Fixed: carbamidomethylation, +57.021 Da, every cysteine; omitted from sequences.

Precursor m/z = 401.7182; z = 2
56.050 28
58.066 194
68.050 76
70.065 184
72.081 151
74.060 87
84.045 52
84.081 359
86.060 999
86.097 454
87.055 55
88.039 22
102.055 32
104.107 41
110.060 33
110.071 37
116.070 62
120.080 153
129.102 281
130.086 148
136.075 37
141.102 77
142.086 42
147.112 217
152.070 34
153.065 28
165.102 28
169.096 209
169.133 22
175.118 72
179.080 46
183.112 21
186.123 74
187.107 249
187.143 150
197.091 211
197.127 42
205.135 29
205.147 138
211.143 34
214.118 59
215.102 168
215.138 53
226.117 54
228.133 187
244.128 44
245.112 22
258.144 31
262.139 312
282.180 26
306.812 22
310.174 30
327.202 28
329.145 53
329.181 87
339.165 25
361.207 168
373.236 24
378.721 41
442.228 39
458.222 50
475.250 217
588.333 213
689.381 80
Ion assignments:
  72.08 imm. V
  74.06 imm. T
  84.08 imm. K-NH3
  86.06 a_1
  86.10 imm. L/I
  87.06 imm. N
  88.04 imm. D
  129.10 y_1-H2O
  130.09 y_1-NH3
  147.11 y_1
  186.12 internal NV-CO
  187.11 a_2
  187.14 internal TL-CO
  197.09 b_2-H2O
  197.13 internal TL-H2O
  214.12 internal NV
  215.10 b_2
  215.14 internal TL
  228.13 internal LN
  244.13 y_2-H2O
  245.11 y_2-NH3
  262.14 y_2
  310.17 b_3-H2O
  327.20 internal LNV
  329.15 internal NVD
  329.18 internal TLN
  361.21 y_3
  442.23 b_4
  458.22 y_4-NH3
  475.25 y_4
  588.33 y_5
  689.38 y_6
Proposed peptide: (ac)-ATLNVDK (confidence 90%)
Modified residues: acetylation on the N-terminus | Theoretical neutral mass: 801.4232 Da | Mass error: -1.7 ppm | Bonds covered: 6 of 6

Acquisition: Species: Mus musculus. Digestion was done with trypsin. Fragmentation: HCD; instrument: Q Exactive.